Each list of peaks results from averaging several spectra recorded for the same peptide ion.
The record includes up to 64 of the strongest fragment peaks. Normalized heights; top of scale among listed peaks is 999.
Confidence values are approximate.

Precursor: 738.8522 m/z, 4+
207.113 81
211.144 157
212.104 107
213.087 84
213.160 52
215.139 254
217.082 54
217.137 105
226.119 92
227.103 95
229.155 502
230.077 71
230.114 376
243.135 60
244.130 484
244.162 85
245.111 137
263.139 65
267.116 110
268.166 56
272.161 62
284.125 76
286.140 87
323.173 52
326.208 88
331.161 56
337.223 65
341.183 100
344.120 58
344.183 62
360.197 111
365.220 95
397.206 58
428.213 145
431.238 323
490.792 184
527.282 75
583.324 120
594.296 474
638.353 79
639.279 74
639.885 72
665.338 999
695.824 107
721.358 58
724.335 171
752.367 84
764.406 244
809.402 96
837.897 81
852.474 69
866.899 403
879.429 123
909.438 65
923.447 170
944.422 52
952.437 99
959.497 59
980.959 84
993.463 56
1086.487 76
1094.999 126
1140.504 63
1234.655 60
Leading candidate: GEVPHDDYVQHLLNDLNNDVAYAQGR
Reliability: high
Modifications: none
Elemental formula: C127H190N38O44
Theoretical neutral mass: 2951.3798 Da
Share of listed intensity explained: 43%
Stretches of unproven order: G1-V3, P4-Q10, Q24-R26
Assignments: 230.077 -> int. ND | 263.139 -> int. YV | 286.140 -> b3 | 344.120 -> int. NND | 360.197 -> y3 | 431.238 -> y4 | 594.296 -> y5 | 639.279 -> b11 2+ | 665.338 -> y6 | 695.824 -> b12 2+ | 752.367 -> b13 2+ | 764.406 -> y7 | 809.402 -> b14 2+ | 866.899 -> b15 2+ | 879.429 -> y8 | 923.447 -> b16 2+ | 993.463 -> y9 | 1086.487 -> b19-NH3 2+ | 1094.999 -> b19 2+ | 1140.504 -> b10

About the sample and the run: The analysed material came from Escherichia coli. Which fragmentation method? HCD.